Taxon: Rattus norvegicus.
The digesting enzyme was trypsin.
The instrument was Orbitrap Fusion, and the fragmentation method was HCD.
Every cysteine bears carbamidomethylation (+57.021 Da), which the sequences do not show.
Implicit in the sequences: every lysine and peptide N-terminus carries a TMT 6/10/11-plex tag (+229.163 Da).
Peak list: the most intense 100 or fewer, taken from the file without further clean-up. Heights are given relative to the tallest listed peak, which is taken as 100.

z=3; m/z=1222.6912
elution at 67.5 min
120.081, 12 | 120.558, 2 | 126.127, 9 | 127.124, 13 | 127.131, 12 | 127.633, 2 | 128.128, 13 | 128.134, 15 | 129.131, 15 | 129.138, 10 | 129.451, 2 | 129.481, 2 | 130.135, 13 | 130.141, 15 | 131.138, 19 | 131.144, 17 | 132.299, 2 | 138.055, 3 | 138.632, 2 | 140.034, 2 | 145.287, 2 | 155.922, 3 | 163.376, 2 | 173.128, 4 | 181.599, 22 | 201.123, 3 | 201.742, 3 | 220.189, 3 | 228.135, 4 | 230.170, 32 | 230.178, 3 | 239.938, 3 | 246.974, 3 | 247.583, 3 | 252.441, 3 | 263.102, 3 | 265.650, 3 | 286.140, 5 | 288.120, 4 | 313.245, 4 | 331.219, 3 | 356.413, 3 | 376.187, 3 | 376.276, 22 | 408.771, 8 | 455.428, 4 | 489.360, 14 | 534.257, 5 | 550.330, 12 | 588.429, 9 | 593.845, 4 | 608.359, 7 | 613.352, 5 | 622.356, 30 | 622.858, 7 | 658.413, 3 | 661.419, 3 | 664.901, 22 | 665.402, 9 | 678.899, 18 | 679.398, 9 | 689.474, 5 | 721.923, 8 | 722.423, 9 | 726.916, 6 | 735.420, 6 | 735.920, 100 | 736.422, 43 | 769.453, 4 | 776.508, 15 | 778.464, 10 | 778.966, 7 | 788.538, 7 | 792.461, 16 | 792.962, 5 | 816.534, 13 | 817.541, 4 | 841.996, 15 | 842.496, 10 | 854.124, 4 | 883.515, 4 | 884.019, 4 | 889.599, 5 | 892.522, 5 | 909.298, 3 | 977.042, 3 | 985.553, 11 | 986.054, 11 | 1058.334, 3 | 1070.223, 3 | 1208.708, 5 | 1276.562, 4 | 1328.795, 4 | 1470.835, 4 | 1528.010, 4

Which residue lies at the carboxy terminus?
Lysine, K.

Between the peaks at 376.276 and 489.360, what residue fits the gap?
The gap equals 113.084 and corresponds to leucine or isoleucine (L/I), which has a residue mass of 113.084.

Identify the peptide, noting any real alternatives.
TQKPGESGINIVTADFVELGDFISTVIK
Estimated probability: 0.99

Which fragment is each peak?
120.08 immonium F; 126.13 reporter ion; 127.12 reporter ion; 127.13 reporter ion; 128.13 reporter ion; 128.13 reporter ion; 129.13 reporter ion; 129.14 reporter ion; 130.14 reporter ion; 130.14 reporter ion; 131.14 reporter ion; 131.14 reporter ion; 173.13 int. VT-CO; 201.12 int. VT; 228.14 int. IN; 230.17 whole tag; 263.10 int. DF; 286.14 int. LGD; 288.12 int. TAD; 331.22 b1; 376.19 int. FVE; 376.28 y1; 408.77 b3^2; 489.36 y2; 550.33 b6^2; 588.43 y3; 593.85 b7^2; 613.35 b8-H2O^2; 622.36 b8^2; 622.86 b8^2 13C; 678.90 b9^2; 679.40 b9^2 13C; 689.47 y4; 726.92 b10-H2O^2; 735.92 b10^2; 736.42 b10^2 13C; 776.51 y5; 788.54 a3; 792.46 b11^2; 792.96 b11^2 13C; 816.53 b3; 817.54 b3 13C; 842.00 b12^2; 842.50 b12^2 13C; 883.52 b13-H2O^2; 884.02 b13-H2O^2 13C; 889.60 y6; 892.52 b13^2; 977.04 b15-NH3^2; 985.55 b15^2; 986.05 b15^2 13C; 1208.71 y9; 1470.84 b10

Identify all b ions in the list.
b1, b3, b6, b7, b8, b9, b10, b11, b12, b13 and b15.